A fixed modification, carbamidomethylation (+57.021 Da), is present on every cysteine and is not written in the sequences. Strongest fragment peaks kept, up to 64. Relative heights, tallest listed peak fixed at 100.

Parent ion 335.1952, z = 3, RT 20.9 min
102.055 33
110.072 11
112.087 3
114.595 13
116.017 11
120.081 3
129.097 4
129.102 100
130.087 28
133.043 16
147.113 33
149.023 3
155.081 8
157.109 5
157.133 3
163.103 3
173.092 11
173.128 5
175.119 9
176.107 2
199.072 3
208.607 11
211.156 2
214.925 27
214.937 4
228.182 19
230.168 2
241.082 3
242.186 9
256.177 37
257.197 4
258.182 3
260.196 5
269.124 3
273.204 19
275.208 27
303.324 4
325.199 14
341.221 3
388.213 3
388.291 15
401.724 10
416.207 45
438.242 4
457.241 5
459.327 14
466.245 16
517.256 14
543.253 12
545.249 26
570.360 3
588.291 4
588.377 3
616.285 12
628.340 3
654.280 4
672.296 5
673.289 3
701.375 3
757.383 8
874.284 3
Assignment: no reliable match

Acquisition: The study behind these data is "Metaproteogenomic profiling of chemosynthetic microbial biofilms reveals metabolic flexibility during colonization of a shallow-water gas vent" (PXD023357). Experimental condition: organism: microbial mat metagenome (Epsilon- and Gammaproteobacteria); material: filamentous microbial biofilm; setting: shallow-water marine gas vent, about 3 m depth; extract: total protein, Laemmli buffer and urea, in-gel trypsin digest; method: label-free nanoLC-MS/MS, C18, Q Exactive HF, data-dependent acquisition. The protease here was trypsin.